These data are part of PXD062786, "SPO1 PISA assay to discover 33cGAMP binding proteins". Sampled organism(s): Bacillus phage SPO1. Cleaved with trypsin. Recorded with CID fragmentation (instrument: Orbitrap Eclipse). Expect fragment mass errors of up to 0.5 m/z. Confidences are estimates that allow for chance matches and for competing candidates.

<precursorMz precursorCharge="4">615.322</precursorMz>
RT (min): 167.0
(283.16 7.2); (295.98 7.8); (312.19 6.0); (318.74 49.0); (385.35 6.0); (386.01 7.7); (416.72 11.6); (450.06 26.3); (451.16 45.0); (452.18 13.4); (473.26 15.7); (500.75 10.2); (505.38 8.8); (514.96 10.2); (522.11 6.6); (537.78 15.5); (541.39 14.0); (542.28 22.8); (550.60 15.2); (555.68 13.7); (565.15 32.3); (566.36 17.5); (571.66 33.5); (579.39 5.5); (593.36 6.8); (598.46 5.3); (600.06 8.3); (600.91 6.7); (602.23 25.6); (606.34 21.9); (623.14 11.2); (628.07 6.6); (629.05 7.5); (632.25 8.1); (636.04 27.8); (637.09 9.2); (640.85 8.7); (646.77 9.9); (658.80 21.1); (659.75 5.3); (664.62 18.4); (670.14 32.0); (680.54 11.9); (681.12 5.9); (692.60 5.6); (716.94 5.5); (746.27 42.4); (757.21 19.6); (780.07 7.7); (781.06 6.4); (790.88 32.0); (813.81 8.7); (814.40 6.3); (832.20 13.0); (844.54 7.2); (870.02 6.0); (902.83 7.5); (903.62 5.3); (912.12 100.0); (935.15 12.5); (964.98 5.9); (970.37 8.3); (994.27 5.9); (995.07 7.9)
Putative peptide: [+304.2071]-M[+15.9949]IAPVLEELDQEM[+15.9949]GDK[+304.2071] (prob. 99%)
Theoretical neutral mass: 2457.2628 Da
Share of listed intensity explained: 46%
Neutral mass: 2457.259 Da
Order not fixed by the main ion series: M1-I2, P4-V5, D10-Q11, E12-M13, G14-D15
Peak annotations: 312.19 y3++ | 318.74 b3++ | 450.06 y5++ | 451.16 y1+ | 565.15 b2+ | 571.66 y7++ | 593.36 b8-H2O++ | 602.23 b8++ | 623.14 y3+ | 628.07 y8++ | 636.04 b3+ | 637.09 b3+ 13C | 658.80 b9++ | 692.60 y9++ | 757.21 y10++ | 813.81 y11++ | 832.20 b5+ | 912.12 y13++